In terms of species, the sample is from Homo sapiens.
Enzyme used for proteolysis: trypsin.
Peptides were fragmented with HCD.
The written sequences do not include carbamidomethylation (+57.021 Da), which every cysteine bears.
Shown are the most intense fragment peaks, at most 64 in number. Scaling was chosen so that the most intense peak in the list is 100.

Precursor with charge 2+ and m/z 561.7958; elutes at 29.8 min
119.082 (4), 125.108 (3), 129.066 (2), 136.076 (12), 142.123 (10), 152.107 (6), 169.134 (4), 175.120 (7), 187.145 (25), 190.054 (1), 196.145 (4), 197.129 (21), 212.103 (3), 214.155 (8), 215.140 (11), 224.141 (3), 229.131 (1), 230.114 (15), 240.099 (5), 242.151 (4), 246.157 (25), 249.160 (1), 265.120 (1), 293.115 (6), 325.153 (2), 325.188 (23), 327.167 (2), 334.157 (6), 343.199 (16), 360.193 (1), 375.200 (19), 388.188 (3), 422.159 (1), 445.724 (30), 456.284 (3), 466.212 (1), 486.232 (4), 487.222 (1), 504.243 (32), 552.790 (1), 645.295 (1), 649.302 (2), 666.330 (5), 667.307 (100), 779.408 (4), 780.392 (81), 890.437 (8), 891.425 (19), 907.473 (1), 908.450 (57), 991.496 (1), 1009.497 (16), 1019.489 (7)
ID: LTQLYEQ(+0.98)AR - 0.99
Monoisotopic mass: 1121.5717 Da
Precursor mass error: +4.8 ppm
Backbone bonds with an ion: 8 of 8
Source protein: Fermitin family homolog 3 (FERMT3, Q86UX7)
Protein positions: 268-276
Observed mass: 1121.577 Da
Stretches of unproven order: none
Fragment assignments:
119.082 4 ?
125.108 3 ?
129.066 2 ?
136.076 12 imm(Y)
142.123 10 ?
152.107 6 ?
169.134 4 ?
175.120 7 y1
187.145 25 a2
190.054 1 ?
196.145 4 ?
197.129 21 b2-18
212.103 3 internal TQ-18
214.155 8 internal QL-28
215.140 11 b2
224.141 3 ?
229.131 1 y2-17
230.114 15 internal TQ
240.099 5 ?
242.151 4 internal QL
246.157 25 y2
249.160 1 ?
265.120 1 internal YE-28
293.115 6 internal YE
325.153 2 y5-18^2
325.188 23 b3-18
327.167 2 ?
334.157 6 y5^2
343.199 16 b3
360.193 1 ?
375.200 19 y3
388.188 3 ?
422.159 1 internal YEQ(+0.98)
445.724 30 y7-18^2
456.284 3 b4
466.212 1 ?
486.232 4 y4-18
487.222 1 ?
504.243 32 y4
552.790 1 p-18^2
645.295 1 ?
649.302 2 y5-18
666.330 5 ?
667.307 100 y5
779.408 4 ?
780.392 81 y6
890.437 8 y7-18
891.425 19 y7-17
907.473 1 ?
908.450 57 y7
991.496 1 y8-18
1009.497 16 y8
1019.489 7 ?